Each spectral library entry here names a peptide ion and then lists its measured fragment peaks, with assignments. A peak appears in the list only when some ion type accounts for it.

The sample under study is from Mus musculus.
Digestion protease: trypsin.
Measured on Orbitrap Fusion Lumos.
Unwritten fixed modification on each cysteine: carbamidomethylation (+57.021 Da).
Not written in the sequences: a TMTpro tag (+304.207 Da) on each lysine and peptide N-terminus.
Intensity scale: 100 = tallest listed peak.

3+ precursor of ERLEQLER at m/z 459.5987
112.09 11 imm R-NH3
158.09 20 y1-NH3
175.12 100 y1
287.13 9 y2-NH3
304.16 10 y2
305.21 58 intact tag
406.26 11 a1
416.75 12 b4^2+
417.25 20 y3
434.26 42 b1
527.29 10 y4-H2O
528.28 15 y4-NH3
545.30 33 y4
573.33 23 b2-NH3
656.33 16 y5-H2O
674.35 43 y5
686.42 11 b3-NH3
787.43 40 y6
926.50 26 y7-NH3
932.55 9 a5
943.53 16 y7
960.54 19 b5
Reliability: confident

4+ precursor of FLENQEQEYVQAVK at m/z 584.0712
120.08 5 imm F
136.08 20 imm Y
240.10 9 int. QE-H2O
258.11 12 int. QE
305.21 22 intact tag
421.17 4 int. QEY
424.29 7 a1
451.32 100 y1
452.28 45 b1
537.37 4 a2
550.39 24 y2
565.37 44 b2
621.42 22 y3
666.41 5 a3
694.41 37 b3
731.47 5 y4-H2O
732.46 7 y4-NH3
749.48 6 y4
780.46 3 a4
808.45 22 b4
919.48 3 b5-NH3
936.51 15 b5
1048.53 11 b6-NH3
1065.55 20 b6
1176.59 4 b7-NH3
1305.63 10 b8-NH3
1322.65 12 b8
Reliability: confident

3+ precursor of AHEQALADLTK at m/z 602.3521
110.07 10 imm H
157.13 2 int. AL-CO
172.11 1 int. QA-CO
185.13 2 int. AL
200.10 1 int. QA
240.10 3 int. EQ-H2O
258.11 2 int. EQ
267.11 1 int. HE
300.15 3 int. LAD
305.21 10 intact tag
311.13 2 int. EQA-H2O
313.19 2 int. QAL
329.15 1 int. EQA
348.26 3 a1
376.25 22 b1
376.70 5 b4-H2O^2+
395.17 1 int. HEQ
412.22 3 b5-H2O^2+
451.32 24 y1
485.31 6 a2
513.31 46 b2
534.36 1 y2-H2O
552.37 24 y2
562.29 1 b8-NH3^2+
614.36 11 a3
642.35 52 b3
665.45 10 y3
742.42 20 a4
770.41 100 b4
780.48 11 y4
813.45 6 a5
824.42 5 b5-NH3
841.45 65 b5
851.51 11 y5
926.54 3 a6
954.53 6 b6
964.60 3 y6
1035.63 1 y7
1140.59 6 b8
Reliability: confident

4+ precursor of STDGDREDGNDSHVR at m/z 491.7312
110.07 90 imm H
112.09 15 imm R-NH3
157.11 8 y1-H2O
158.09 15 y1-NH3
175.12 100 y1
206.13 40 y3^2+
225.10 20 int. SH
249.64 29 y4^2+
257.16 10 y2-NH3
274.19 83 y2
305.21 17 intact tag
392.25 20 b1
411.25 36 y3
480.27 11 y4-H2O
498.28 35 y4
608.32 8 b3
613.30 14 y5
619.28 17 b9^2+
678.80 19 y12^2+
733.82 8 b11^2+
784.37 13 y7
1180.54 29 b8
1351.60 20 b10
Reliability: confident

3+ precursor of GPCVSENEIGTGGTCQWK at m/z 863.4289
159.08 5 int. GT
198.09 7 int. GTG-H2O
199.07 6 int. SE-H2O
216.10 9 int. GTG
217.08 6 int. SE
226.08 14 int. EN-H2O
244.09 12 int. EN
289.10 7 int. CQ
305.21 49 intact tag
362.23 29 b1
451.32 100 y1
591.32 10 a3
619.32 58 b3
637.40 59 y2
690.39 20 a4
718.39 58 b4
748.43 17 y3-NH3
765.46 8 y3
787.41 8 b5-H2O
805.42 31 b5
906.47 5 a6
925.49 15 y4
934.46 23 b6
1048.50 20 b7
1140.58 10 y7
1149.55 8 a8
1177.54 67 b8
1298.65 6 y9
Reliability: confident